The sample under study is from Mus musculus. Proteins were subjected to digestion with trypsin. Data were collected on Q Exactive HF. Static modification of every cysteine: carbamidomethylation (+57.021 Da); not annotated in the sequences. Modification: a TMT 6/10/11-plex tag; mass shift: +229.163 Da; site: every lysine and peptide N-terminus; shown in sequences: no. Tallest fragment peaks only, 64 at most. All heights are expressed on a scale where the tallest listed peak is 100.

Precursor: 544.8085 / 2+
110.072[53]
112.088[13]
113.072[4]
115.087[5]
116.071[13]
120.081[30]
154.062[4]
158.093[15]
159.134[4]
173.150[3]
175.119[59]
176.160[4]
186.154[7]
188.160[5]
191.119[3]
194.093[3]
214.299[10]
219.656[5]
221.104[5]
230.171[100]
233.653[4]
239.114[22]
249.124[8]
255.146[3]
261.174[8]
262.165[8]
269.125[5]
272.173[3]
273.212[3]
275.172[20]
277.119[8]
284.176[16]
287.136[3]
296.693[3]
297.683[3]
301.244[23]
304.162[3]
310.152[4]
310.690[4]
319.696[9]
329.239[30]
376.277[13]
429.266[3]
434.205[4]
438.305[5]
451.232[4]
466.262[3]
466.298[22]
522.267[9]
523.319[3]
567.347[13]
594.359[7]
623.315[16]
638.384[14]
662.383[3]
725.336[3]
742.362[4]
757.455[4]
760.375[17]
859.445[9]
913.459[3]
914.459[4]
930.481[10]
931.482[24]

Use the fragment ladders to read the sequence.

Precursor m/z 544.8085 at 2+ works out to 1087.602 Da neutral mass.

y series read C-terminus first; origin at water plus a proton (19.018):
y1 175.119: +156.101 = R
y2 304.162: +129.043 = E
y3 451.232: +147.070 = F
y4 522.267: +71.035 = A
y5 623.315: +101.048 = T
y6 760.375: +137.060 = H
Whole peptide (MH+) minus the last y ion: 328.23 = V with the terminal +229.16

Stepping through the b ions from the N-terminus, beginning from a proton (1.007):
b1 329.239: +328.232 = V with the terminal +229.16
b2 466.298: +137.059 = H
b3 567.347: +101.049 = T
b4 638.384: +71.037 = A
MH+ less water exceeds the last b ion by 432.22, corresponding to unidentified residues

The matched peptide reads VHTAFER and has a calculated mass of 1087.598 Da.

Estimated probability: 99%
Annotation: 110.072: imm. H, 112.088: imm. R-NH3, 120.081: imm. F, 158.093: y1-NH3, 175.119: y1, 221.104: internal HT-H2O, 230.171: whole tag, 239.114: internal HT, 249.124: internal FE-CO, 277.119: internal FE, 287.136: y2-NH3, 301.244: a1, 304.162: y2, 310.152: internal HTA, 310.690: b4-H2O²⁺, 319.696: b4²⁺, 329.239: b1, 434.205: y3-NH3, 438.305: a2, 451.232: y3, 466.298: b2, 522.267: y4, 567.347: b3, 623.315: y5, 638.384: b4, 742.362: y6-H2O, 760.375: y6